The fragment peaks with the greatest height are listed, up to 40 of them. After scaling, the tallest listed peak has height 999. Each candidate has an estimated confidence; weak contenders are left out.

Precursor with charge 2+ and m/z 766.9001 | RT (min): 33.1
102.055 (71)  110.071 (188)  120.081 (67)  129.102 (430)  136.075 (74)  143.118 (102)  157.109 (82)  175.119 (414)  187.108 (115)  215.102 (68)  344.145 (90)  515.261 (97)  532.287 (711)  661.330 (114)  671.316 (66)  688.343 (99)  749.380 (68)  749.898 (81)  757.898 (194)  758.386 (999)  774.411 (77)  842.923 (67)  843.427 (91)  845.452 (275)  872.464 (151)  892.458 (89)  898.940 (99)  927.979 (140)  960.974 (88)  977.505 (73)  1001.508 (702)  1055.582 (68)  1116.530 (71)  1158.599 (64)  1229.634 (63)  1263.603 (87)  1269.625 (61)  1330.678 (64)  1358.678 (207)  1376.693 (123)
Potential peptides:
1. RLFDEIAPLCAER, confident, 99%
Modified residues: none
Elemental formula: C67H109N19O20S
Monoisotopic mass: 1531.7817 Da
Intensity explained: 72%
Bonds covered: 11 of 12
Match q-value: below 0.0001
From protein: Large ribosomal subunit protein bL17 (rplQ, B2UL54)
Protein positions: 78-90
Taxon: Akkermansia muciniphila
Peak annotations:
ion	m/z
parent-NH3^2+	758.386
b4	532.287
y9	1001.508
y1	175.119
b7	845.452
b12	1358.678
parent-H2O^2+	757.898
y8	872.464
y12	1376.693
b5	661.330
y6	688.343
b4-NH3	515.261
y11	1263.603
y1-H2O	157.109
b6	774.411
E immonium	102.055
y10	1116.530
b9	1055.582
F immonium	120.081
y6-NH3	671.316
a12	1330.678
b10	1158.599
b11	1229.634

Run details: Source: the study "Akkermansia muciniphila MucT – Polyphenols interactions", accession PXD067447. Source species: Akkermansia muciniphila ATCC BAA-835. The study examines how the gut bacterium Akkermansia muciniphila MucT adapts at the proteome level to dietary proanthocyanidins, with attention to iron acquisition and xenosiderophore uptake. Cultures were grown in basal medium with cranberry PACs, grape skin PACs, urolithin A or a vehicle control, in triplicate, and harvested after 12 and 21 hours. Proteins were cut into peptides with trypsin. Acquisition: HCD on Orbitrap Exploris 480.